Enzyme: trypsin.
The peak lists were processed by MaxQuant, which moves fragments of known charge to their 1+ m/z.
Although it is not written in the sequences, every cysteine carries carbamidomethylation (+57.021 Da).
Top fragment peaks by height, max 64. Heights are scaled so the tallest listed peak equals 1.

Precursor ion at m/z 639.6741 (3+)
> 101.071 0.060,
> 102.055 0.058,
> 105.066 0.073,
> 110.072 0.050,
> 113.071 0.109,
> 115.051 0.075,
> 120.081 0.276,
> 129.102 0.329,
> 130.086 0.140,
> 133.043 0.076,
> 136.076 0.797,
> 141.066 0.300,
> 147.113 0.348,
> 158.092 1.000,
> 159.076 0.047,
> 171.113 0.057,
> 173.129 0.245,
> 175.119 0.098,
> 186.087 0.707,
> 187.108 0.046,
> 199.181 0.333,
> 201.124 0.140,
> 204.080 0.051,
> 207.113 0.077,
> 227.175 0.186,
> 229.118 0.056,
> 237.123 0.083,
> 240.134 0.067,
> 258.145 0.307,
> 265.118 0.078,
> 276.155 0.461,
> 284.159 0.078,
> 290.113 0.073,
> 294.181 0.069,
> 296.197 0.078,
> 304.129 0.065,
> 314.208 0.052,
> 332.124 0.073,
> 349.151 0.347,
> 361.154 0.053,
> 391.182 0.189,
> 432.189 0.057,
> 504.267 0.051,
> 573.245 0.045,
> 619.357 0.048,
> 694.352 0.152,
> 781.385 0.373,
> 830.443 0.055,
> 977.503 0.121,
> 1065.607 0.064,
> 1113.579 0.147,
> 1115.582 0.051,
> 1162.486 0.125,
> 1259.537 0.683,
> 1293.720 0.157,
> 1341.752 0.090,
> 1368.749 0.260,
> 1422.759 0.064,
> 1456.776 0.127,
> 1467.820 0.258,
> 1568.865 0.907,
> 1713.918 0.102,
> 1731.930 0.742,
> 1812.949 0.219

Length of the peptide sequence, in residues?
Residues: 17.

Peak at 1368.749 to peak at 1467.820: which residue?
The gap comes to 99.071. The residue that fits is valine (V), residue mass 99.068.

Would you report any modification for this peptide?
Negative.

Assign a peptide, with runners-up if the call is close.
NAYTVVRPGEVNLLDEK, confident

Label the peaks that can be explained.
102.06	E immonium
129.10	y1-H2O+
130.09	y1-NH3+
136.08	Y immonium
147.11	y1+
158.09	a2+
173.13	internal TV-CO
186.09	b2+
199.18	internal LL-CO
201.12	internal TV
227.18	internal LL
229.12	internal EV
237.12	internal YT-CO
258.15	y2-H2O+
265.12	internal YT
276.16	y2+
332.12	b3-NH3+
349.15	b3+
391.18	y3+
432.19	b4-H2O+
504.27	y4+
1113.58	y10+
1368.75	y12+
1467.82	y13+
1568.87	y14+
1713.92	y15-H2O+
1731.93	y15+

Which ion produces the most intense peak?
m/z 158.092, ion a2+, the first 2 residues (NA), charge 1+, minus CO.

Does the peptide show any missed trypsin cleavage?
Missed sites: 0.